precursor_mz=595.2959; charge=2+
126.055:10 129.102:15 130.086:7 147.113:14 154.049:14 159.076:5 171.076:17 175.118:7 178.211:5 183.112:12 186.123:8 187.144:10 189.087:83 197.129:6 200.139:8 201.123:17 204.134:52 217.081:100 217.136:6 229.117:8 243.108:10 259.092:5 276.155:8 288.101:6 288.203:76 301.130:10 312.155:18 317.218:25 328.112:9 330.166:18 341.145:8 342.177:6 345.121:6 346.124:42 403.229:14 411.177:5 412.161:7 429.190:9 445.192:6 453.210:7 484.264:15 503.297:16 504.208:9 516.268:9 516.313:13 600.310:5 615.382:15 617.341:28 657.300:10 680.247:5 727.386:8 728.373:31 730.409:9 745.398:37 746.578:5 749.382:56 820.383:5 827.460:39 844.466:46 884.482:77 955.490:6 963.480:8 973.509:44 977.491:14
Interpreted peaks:
| m/z | ion |
|---|---|
| 129.102 | y1-H2O |
| 130.086 | y1-NH3 |
| 147.113 | y1 |
| 186.123 | y2-H2O |
| 189.087 | a2 |
| 201.123 | int. EV-CO |
| 204.134 | y2 |
| 217.081 | b2 |
| 229.117 | int. EV |
| 243.108 | int. QN |
| 259.092 | int. EE |
| 301.130 | int. NW |
| 317.218 | y3 |
| 328.112 | b3-H2O |
| 342.177 | int. VQN |
| 346.124 | b3 |
| 429.190 | int. QNW |
| 445.192 | b4 |
| 503.297 | y4 |
| 600.310 | y5-NH3 |
| 617.341 | y5 |
| 728.373 | y6-NH3 |
| 745.398 | y6 |
| 844.466 | y7 |
| 955.490 | y8-H2O |
| 973.509 | y8 |
Sequence: SEEVQNWLGK - high, 99%
Modifications: none
Elemental formula: C52H80N14O18
Monoisotopic mass: 1188.5775 Da
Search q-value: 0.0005
Precursor neutral mass: 1188.577 Da
Order not fixed by the main ion series: S1-E2

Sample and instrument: This sample is of Flavobacterium johnsoniae UW101 origin. Cleavage enzyme: trypsin. Instrument of acquisition: Orbitrap Fusion Lumos.